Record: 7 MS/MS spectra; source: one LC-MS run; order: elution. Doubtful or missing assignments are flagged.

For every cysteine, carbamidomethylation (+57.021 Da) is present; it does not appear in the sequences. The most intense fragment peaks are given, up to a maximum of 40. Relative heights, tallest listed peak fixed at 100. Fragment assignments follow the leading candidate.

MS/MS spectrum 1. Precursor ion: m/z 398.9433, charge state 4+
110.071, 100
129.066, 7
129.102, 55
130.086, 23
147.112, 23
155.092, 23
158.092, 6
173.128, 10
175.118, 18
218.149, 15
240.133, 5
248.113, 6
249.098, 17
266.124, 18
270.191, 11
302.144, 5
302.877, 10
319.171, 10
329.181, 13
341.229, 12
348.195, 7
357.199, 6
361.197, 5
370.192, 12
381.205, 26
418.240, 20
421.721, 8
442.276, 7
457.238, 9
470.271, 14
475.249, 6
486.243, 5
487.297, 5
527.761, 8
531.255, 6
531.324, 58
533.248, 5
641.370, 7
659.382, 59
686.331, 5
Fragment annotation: {"147.112": "y1", "218.149": "y2", "475.249": "y4", "357.199": "b6++", "421.721": "b7++", "486.243": "b8++", "129.102": "y1-H2O", "130.086": "y1-NH3", "329.181": "y3-NH3", "457.238": "y4-H2O", "348.195": "b6-H2O++"}
Sequence: KLAEK(fo)DEEM(ox)EQAK
How sure: very low
Runners-up: (fo)-KLAEKDEEM(ox)EQAK, very low; K(fo)LAEKDEEM(ox)EQAK, very low
The peaks do not settle the modification site.

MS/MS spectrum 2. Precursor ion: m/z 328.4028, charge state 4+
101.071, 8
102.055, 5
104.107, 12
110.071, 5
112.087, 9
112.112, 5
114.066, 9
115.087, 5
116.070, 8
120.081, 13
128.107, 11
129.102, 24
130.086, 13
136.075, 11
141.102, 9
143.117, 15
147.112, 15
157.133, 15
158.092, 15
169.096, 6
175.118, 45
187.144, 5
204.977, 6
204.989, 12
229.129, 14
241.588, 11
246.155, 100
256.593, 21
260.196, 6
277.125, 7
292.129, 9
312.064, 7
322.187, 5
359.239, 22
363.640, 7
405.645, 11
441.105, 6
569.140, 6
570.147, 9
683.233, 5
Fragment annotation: {"175.118": "y1", "246.155": "y2", "359.239": "y3", "569.140": "b4", "405.645": "b6++", "158.092": "y1-NH3", "229.129": "y2-NH3", "101.071": "immonium Q", "102.055": "immonium E", "112.087": "immonium R-NH3"}
Sequence: KEEELQAALAR, carrying an iron(III) ion in place of three protons (+52.911 Da) at an undetermined site
How sure: high
Runners-up: nothing close

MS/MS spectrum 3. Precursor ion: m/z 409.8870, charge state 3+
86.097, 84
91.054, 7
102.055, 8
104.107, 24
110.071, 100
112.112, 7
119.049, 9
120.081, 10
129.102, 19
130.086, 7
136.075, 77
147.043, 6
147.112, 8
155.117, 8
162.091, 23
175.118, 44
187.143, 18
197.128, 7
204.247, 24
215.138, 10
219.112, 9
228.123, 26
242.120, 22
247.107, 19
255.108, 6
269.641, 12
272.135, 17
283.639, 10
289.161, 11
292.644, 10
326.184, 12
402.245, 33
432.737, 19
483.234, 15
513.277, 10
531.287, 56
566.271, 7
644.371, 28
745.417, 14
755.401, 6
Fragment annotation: {"175.118": "y1", "289.161": "y2", "402.245": "y3", "531.287": "y4", "644.371": "y5", "745.417": "y6", "247.107": "b2", "483.234": "b4", "242.120": "b4++", "292.644": "b5++", "272.135": "y2-NH3", "513.277": "y4-H2O", "432.737": "y7-H2O++", "566.271": "b5-H2O", "283.639": "b5-H2O++", "162.091": "a1", "219.112": "a2", "187.143": "int(TL-CO)", "197.128": "int(TL-H2O)", "215.138": "int(TL)", "86.097": "immonium L/I", "102.055": "immonium E", "110.071": "immonium H", "136.075": "immonium Y"}
Sequence: (+26)-YGVHTLEINR
How sure: high
Runners-up: nothing close

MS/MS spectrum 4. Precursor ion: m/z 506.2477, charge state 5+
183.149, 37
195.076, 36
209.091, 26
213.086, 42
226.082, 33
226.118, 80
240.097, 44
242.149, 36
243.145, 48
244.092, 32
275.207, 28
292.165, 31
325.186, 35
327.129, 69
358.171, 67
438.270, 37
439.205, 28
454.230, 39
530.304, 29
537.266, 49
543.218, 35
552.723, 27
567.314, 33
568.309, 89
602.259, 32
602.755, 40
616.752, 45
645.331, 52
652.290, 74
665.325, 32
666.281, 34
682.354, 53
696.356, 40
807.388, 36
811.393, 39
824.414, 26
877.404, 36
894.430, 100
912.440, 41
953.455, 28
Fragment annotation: {"275.207": "y2", "438.270": "y3", "567.314": "y4", "696.356": "y5", "824.414": "y6", "953.455": "y7", "242.149": "b2", "807.388": "y6-NH3"}
Sequence: LQQFFNH(ox)HM(ox)FVLEQEEYKK
How sure: very low
Runners-up: LQQFFNHH(ox)M(ox)FVLEQEEYKK, very low
The peaks do not settle the modification site.

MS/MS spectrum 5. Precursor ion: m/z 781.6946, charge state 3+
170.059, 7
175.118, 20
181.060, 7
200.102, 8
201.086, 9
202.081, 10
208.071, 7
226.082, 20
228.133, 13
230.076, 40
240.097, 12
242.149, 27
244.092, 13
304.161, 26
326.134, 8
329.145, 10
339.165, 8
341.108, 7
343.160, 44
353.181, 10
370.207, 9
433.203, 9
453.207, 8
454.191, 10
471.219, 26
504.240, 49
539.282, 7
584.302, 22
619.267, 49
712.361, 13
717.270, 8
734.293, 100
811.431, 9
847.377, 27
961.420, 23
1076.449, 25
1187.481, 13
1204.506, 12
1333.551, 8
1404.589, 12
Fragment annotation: {"175.118": "y1", "304.161": "y2", "433.203": "y3", "504.240": "y4", "619.267": "y5", "734.293": "y6", "847.377": "y7", "961.420": "y8", "1076.449": "y9", "1204.506": "y10", "1333.551": "y11", "1404.589": "y12", "230.076": "b2", "343.160": "b3", "471.219": "b4", "584.302": "b5", "712.361": "b6", "811.431": "b7", "717.270": "y6-NH3", "1187.481": "y10-NH3", "326.134": "b3-NH3", "453.207": "b4-H2O", "454.191": "b4-NH3", "202.081": "a2", "200.102": "int(QA)", "201.086": "int(AE)", "228.133": "int(QV)", "242.149": "int(LQ)", "244.092": "int(QD)", "329.145": "int(QAE)", "370.207": "int(QLQ)"}
Sequence: NDLQLQVQAEQDNLN(deam)DAEER
How sure: very high
Runners-up: nothing close

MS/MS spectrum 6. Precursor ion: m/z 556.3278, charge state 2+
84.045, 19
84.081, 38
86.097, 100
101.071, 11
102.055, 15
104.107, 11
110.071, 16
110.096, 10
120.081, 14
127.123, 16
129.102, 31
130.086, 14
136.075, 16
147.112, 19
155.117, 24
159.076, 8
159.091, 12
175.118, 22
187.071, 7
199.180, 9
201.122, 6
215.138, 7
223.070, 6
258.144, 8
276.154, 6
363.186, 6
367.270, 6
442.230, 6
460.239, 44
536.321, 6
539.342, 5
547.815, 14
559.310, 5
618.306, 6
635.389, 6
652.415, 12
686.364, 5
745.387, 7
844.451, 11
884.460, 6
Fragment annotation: {"147.112": "y1", "276.154": "y2", "363.186": "y3", "460.239": "y4", "559.310": "y5", "745.387": "y6", "844.451": "y7", "155.117": "b1", "367.270": "b3", "652.415": "b5", "129.102": "y1-H2O", "130.086": "y1-NH3", "258.144": "y2-H2O", "442.230": "y4-H2O", "536.321": "b4-NH3", "635.389": "b5-NH3", "127.123": "a1", "547.815": "precursor-NH3++", "84.045": "immonium E-H2O", "84.081": "immonium K-NH3", "86.097": "immonium L/I", "102.055": "immonium E", "159.091": "immonium W"}
Sequence: (+26)-KLVWVPSEK
How sure: high
Runners-up: nothing close

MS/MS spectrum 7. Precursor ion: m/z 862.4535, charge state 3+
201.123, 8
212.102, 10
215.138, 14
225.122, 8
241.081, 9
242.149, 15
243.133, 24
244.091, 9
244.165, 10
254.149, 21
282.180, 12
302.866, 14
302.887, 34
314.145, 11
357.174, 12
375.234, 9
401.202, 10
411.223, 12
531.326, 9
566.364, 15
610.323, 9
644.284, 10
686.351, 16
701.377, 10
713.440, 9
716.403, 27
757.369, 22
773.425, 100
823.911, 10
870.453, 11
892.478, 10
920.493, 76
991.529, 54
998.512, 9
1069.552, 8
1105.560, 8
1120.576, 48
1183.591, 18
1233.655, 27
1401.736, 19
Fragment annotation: {"375.234": "y3", "531.326": "y4", "716.403": "y6", "773.425": "y7", "920.493": "y8", "991.529": "y9", "1120.576": "y10", "1233.655": "y11", "401.202": "b4", "644.284": "b6", "757.369": "b7", "870.453": "b8", "254.149": "b3-H2O", "244.165": "a3", "201.123": "int(IS)", "212.102": "int(NP)", "215.138": "int(TL)", "225.122": "int(LE-H2O)", "242.149": "int(QI)", "243.133": "int(LE)", "244.091": "int(DQ)", "357.174": "int(DQI)"}
Sequence: GTLEDQIISANPLLEAFGNAK(fo)TVR
How sure: high
Runners-up: nothing close

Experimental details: The sample originates from Mus musculus. Recorded for this sample: genotype: wild type; treatment: anti-MCCA antibody pull-down. The proteins were cleaved with trypsin. Fragment spectra were generated by HCD and measured on Q Exactive.